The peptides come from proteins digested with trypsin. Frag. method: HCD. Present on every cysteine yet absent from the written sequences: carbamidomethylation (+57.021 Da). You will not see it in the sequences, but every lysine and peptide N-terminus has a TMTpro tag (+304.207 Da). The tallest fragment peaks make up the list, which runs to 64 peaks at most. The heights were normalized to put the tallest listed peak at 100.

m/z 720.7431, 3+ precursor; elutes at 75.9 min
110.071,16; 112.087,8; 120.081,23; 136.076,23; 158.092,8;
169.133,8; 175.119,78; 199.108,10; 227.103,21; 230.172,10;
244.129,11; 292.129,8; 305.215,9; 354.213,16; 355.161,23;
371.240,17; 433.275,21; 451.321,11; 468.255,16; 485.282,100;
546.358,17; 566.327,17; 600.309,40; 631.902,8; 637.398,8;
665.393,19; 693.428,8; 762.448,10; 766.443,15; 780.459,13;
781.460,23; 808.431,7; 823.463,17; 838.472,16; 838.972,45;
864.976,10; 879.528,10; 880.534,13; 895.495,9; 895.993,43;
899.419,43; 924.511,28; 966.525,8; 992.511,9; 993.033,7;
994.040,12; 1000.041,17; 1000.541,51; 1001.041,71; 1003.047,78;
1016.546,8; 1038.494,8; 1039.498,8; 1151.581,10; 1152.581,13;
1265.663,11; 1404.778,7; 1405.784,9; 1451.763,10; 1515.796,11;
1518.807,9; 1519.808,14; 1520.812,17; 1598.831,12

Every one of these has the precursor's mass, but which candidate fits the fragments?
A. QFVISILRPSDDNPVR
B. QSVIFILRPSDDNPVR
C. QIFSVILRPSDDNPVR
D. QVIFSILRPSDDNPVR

Chosen: C (QIFSVILRPSDDNPVR).

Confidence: very high, 99%
Peak identities: imm R-NH3 (112.087); imm F (120.081); y(1)-NH3 (158.092); y(1) (175.119); tag ion (305.215); y(3)-NH3 (354.213); y(3) (371.240); b(1) (433.275); y(4)-NH3 (468.255); y(4) (485.282); b(2) (546.358); y(5) (600.309); b(3) (693.428); b(4)-H2O (762.448); b(4) (780.459); b(12) 2+ (838.472); b(5) (879.528); b(13) 2+ (895.495); y(8) (899.419); y(9)-NH3 (1038.494); y(9)-NH3 isotope (1039.498); y(10)-NH3 (1151.581); y(10)-NH3 isotope (1152.581)